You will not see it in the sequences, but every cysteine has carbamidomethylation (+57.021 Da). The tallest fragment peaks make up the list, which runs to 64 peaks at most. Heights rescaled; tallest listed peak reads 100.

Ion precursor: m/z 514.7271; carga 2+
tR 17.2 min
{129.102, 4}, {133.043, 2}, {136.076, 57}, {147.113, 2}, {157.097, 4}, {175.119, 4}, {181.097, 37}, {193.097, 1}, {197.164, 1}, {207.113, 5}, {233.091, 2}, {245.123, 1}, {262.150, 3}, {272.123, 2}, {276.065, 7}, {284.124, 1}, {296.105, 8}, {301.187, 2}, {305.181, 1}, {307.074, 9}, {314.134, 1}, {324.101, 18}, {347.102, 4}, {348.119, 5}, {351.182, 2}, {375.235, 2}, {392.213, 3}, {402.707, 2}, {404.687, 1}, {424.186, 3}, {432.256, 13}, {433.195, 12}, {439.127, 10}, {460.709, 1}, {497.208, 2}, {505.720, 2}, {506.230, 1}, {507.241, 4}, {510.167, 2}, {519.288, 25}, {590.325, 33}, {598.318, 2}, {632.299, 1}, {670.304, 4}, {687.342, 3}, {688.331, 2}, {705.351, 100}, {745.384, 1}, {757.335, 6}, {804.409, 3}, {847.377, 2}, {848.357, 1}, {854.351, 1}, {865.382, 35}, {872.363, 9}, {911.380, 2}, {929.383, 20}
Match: YCDASGLSR
Posterior probability: 99%
Lower-ranked matches: none
Calculated monoisotopic mass: 1027.4393 Da; Precursor error: +0.3 ppm; Backbone bonds with an ion: 8 of 8; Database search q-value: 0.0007; Measured neutral mass: 1027.440 Da; Cleavage: one end was not made by the enzyme; Stretches of unproven order: none
Assignments: 133.043 -> imm C(cam) | 136.076 -> imm Y | 175.119 -> y1 | 245.123 -> y2-NH3 | 262.150 -> y2 | 276.065 -> int CD | 296.105 -> a2 | 324.101 -> b2 | 347.102 -> int CDA | 375.235 -> y3 | 424.186 -> y8-H2O++ | 432.256 -> y4 | 433.195 -> y8++ | 439.127 -> b3 | 505.720 -> p-H2O++ | 506.230 -> p-H2O++ isotope | 510.167 -> b4 | 519.288 -> y5 | 590.325 -> y6 | 687.342 -> y7-H2O | 688.331 -> y7-NH3 | 705.351 -> y7 | 847.377 -> y8-H2O | 848.357 -> y8-NH3 | 865.382 -> y8

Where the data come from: Sample conditions: run type: standard; material: synthetic tryptic peptide pool. Instrument = Orbitrap Fusion ETD; fragmentation = HCD. These are synthetic peptides, not a digest.